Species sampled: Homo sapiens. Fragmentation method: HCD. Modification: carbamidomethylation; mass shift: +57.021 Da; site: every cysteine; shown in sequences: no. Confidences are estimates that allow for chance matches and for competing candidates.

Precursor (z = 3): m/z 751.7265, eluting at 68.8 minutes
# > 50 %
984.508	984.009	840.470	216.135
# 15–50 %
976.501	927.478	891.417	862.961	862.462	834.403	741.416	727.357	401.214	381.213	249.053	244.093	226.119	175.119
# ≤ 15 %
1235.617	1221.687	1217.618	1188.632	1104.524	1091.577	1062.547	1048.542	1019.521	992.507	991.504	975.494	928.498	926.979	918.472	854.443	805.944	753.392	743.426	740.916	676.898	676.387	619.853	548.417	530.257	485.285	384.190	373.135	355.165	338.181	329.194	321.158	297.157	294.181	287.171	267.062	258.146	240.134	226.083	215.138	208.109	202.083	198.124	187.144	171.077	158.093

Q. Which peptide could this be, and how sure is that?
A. ASKNENEEILERPAQLANAR (confidence 99%)

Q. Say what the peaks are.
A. 175.119 -> y1, 743.426 -> y7, 840.470 -> y8, 619.853 -> y11^2, 676.387 -> y12^2, 740.916 -> y13^2, 862.462 -> y15^2, 926.979 -> y16^2, 984.009 -> y17^2, 1091.577 -> y19^2, 287.171 -> b3, 401.214 -> b4, 530.257 -> b5, 158.093 -> y1-NH3, 1221.687 -> y11-NH3, 918.472 -> y16-NH3^2, 975.494 -> y17-NH3^2, 384.190 -> b4-NH3, 297.157 -> internal-PAQ, 373.135 -> internal-ENE, 862.961 -> y15^2 isotope, 984.508 -> y17^2 isotope

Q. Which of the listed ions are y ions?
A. y1, y7, y8, y11, y12, y13, y15, y16, y17 and y19.

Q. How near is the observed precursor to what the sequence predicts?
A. Taking 751.7243 as the calculated m/z, the error equals +3.0 ppm.